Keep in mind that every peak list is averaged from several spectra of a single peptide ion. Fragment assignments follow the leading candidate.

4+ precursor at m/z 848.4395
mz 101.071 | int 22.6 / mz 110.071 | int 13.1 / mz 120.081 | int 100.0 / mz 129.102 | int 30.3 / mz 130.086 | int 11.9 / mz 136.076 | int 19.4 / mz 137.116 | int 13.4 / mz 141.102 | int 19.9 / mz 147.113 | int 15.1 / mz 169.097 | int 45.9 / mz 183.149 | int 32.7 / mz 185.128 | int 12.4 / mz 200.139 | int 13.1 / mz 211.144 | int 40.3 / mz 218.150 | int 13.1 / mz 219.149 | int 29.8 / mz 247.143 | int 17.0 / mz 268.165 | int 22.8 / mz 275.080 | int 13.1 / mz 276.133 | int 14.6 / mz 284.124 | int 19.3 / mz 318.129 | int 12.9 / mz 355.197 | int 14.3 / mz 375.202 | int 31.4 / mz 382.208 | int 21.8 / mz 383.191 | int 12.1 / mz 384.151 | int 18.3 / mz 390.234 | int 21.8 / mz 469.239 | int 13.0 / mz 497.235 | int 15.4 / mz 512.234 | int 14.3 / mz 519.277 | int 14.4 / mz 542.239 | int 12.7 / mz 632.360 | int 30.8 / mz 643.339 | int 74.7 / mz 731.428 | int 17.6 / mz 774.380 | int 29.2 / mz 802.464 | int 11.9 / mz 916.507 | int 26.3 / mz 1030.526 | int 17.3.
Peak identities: 147.113: y1, 218.150: y2, 390.234: y4, 519.277: y5, 632.360: y6, 731.428: y7, 247.143: b2, 375.202: b3, 1030.526: b9, 129.102: y1-H2O, 130.086: y1-NH3, 200.139: y2-H2O, 219.149: a2, 268.165: internal PAV, 382.208: internal PAVN, 542.239: internal PAVNC(+57.02), 101.071: Q immonium, 120.081: F immonium
Call: VFQVAKENNFALPAVNC(+57.02)VGTDSINAVLETAAK
Conf.: 0.90
PTMs: carbamidomethylation on C17; Formula: C149H240N40O48S; Monoisotopic mass: 3389.7289 Da; Explained intensity: 48%; Cleavages seen: 9 of 31; Protein: Fructose-bisphosphate aldolase class 2 (fbaA, P0AB71); Location: 21-52; Residues the ladder does not order: V1-F2, V4-N9, F10-A25, T29-A30

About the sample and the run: The analysed material came from Escherichia coli. Fragmentation: HCD.